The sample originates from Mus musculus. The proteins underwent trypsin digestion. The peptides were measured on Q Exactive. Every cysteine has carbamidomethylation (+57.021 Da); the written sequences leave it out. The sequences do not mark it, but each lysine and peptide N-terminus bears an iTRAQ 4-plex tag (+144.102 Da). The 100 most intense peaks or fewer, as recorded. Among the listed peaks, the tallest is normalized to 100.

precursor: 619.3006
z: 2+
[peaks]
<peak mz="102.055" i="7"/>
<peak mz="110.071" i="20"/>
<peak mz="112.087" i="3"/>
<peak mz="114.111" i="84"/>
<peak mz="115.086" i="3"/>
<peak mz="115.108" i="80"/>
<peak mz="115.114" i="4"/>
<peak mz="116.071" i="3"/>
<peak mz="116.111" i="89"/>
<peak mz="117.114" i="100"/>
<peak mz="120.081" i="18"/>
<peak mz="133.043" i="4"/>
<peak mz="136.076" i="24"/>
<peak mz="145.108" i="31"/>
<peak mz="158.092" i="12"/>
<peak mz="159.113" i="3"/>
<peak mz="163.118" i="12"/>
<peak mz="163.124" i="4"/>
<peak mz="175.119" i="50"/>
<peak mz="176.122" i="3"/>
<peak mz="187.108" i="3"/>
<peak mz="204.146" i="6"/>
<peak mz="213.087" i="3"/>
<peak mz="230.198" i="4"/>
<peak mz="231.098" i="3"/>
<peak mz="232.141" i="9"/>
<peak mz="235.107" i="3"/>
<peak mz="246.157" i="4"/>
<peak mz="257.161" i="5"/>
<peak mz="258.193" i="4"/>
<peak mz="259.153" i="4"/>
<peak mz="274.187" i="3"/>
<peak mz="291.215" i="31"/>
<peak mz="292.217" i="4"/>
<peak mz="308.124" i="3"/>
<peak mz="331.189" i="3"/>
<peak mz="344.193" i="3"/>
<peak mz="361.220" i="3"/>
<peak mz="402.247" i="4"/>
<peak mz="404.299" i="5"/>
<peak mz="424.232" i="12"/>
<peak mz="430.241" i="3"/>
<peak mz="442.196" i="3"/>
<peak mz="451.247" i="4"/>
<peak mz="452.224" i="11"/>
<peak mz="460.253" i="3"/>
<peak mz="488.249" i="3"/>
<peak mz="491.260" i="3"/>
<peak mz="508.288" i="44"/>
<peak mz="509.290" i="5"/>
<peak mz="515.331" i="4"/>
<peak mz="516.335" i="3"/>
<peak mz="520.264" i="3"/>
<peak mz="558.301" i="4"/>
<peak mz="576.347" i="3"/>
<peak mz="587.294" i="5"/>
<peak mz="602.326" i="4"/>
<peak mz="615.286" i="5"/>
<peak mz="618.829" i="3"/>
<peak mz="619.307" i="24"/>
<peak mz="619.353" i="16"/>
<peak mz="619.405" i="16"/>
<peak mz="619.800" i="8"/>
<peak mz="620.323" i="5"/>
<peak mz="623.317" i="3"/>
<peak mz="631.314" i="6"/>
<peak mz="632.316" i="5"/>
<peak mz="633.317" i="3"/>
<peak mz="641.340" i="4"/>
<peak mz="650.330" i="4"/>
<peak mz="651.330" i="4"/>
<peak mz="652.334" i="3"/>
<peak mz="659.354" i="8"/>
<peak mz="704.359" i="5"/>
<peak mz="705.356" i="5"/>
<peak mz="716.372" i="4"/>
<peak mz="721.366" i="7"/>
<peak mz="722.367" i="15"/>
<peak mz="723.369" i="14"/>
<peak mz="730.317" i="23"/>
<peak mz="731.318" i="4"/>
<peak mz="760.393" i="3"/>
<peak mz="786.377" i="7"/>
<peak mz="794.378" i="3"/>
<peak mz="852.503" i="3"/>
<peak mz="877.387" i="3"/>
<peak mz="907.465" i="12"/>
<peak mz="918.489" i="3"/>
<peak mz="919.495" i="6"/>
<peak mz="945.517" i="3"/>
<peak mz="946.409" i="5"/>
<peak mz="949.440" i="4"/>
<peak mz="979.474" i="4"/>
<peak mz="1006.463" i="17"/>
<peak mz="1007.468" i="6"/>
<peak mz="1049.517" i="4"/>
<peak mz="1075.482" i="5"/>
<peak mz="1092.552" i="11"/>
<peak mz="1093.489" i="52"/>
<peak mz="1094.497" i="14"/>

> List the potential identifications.
  SGYYDFSVR, 99%

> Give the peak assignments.
imm R-NH3	112.087
reporter	114.111
reporter	115.108
reporter	115.114
reporter	116.111
reporter	117.114
imm F	120.081
imm Y	136.076
whole tag	145.108
y1-NH3	158.092
y1	175.119
y1 isotope	176.122
a1	204.146
b1	232.141
y2-NH3	257.161
y2	274.187
y3-NH3	344.193
y3	361.220
a3	424.232
b3	452.224
y4-NH3	491.260
y4	508.288
y4 isotope	509.290
a4	587.294
b4	615.286
precursor++	619.307
y5	623.317
b5	730.317
b5 isotope	731.318
y6	786.377
b6	877.387
b7-H2O	946.409
y7	949.440
y8	1006.463
y8 isotope	1007.468